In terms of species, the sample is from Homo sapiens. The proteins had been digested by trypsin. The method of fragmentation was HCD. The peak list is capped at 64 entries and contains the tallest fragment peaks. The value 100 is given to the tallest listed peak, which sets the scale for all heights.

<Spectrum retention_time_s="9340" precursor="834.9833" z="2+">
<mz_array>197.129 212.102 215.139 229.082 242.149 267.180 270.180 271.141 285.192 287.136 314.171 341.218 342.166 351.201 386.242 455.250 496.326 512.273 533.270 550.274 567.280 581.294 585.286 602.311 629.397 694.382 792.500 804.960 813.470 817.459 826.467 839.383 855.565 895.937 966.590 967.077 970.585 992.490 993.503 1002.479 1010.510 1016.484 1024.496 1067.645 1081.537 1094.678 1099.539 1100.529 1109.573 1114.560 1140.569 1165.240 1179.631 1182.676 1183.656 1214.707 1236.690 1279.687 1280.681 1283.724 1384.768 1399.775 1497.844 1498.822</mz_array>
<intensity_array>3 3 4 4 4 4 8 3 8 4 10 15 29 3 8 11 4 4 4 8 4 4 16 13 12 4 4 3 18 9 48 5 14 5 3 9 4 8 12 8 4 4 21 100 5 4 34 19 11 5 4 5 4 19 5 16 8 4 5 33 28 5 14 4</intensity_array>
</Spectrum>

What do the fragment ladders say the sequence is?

In neutral form, the 2+ precursor at m/z 834.9833 has a mass of 1667.952 Da.

y ions: C-terminus first, starting mass water plus a proton (19.018):
y(n) 629.397: +610.379 = a gap of unknown composition
y(n) 855.565: +226.168 = a gap consistent with L/I + L/I
y(n) 970.585: +115.020 = D
y(n) 1067.645: +97.060 = P
y(n) 1182.676: +115.031 = D
y(n) 1283.724: +101.048 = T
y(n) 1384.768: +101.044 = T
y(n) 1497.844: +113.076 = L/I
Whole peptide (MH+) minus the last y ion: 171.12 = K with the terminal +43.01

The b-ion series, read from the N-terminus, with a start of 1.007 (one proton):
b2 285.192: +284.185 = possibly K + R (order not shown)
b3 386.242: +101.050 = T
b5 602.311: +216.069 = possibly D + T, or E + S (order not shown)

Putting the steps together: (+43.01)-KLTTDPD[226.168 Da][610.379 Da]. This is not a full sequence. Leu and Ile weigh the same, so both are written L.

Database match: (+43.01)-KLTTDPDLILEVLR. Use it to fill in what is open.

Gap 226.168 -> LI (226.168)
Gap 610.379 -> LEVLR (610.380)
Calculated mass 1667.946 Da; observed 1667.952 Da.

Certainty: confident, 99%
Annotation:
629.40	y5
855.57	y7
970.59	y8
1067.65	y9
1182.68	y10
1283.72	y11
1384.77	y12
1497.84	y13
285.19	b2
386.24	b3
602.31	b5
267.18	b2-H2O
585.29	b5-NH3
512.27	b9-NH3²⁺
826.47	p-NH3²⁺
197.13	int. LT-H2O
215.14	int. LT